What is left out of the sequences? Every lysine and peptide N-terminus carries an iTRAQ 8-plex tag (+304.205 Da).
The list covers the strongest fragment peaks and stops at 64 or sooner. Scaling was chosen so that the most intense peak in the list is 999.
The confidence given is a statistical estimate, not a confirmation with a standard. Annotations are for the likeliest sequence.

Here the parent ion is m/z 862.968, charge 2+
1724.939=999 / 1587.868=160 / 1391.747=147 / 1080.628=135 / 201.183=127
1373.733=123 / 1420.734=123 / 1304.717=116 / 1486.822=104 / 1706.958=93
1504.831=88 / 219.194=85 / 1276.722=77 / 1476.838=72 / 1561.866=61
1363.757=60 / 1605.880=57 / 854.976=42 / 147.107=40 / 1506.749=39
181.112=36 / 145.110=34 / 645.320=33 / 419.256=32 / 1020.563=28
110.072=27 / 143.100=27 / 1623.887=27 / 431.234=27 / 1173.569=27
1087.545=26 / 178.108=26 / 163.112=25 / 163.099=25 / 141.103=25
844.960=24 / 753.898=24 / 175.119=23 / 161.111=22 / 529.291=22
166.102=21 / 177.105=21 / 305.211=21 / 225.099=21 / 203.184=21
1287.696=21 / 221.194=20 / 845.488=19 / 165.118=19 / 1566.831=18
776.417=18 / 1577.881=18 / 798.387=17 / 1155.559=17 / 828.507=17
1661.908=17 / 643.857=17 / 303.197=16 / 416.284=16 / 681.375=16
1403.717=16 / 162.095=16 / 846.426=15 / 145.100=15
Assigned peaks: y6 at 645.320, b1 +N at 419.256, b4 +NKD at 1080.628, b6 +SH at 1304.717, b7 +S at 1391.747, b8 +L at 1504.831, b9 +T at 1605.880, b6-NH3 at 1287.696, b6-H2O²⁺ at 643.857, b7-H2O at 1373.733, b8-H2O at 1486.822, b9-H2O at 1587.868, a6 at 1276.722, a7 at 1363.757, a8 at 1476.838, a9 at 1577.881, p at 1724.939, imm H at 110.072, intact tag at 305.211
Proposed peptide: NNKDSHSLTT
Conf.: high
Molecular formula: C58[13C]14H121N21[15N]2O25 | Calculated mass: 1723.9314 Da | Backbone bonds with an ion: 6 of 9 | Species: Homo sapiens | Neutral mass: 1723.921 Da | Peptide ends: one end was not made by the enzyme

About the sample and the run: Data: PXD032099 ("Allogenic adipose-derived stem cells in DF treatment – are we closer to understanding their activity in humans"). Sample: Homo sapiens. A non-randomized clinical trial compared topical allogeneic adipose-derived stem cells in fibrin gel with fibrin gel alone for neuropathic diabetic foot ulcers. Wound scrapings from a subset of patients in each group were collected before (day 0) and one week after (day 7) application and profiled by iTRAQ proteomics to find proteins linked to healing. The sample: material: wound scraping; clinical group: neuropathic diabetic foot ulcer. Protease: trypsin. MS used: Q Exactive. Peaks come from MaxQuant's processed lists, in which most multiply charged fragments are given as 1+.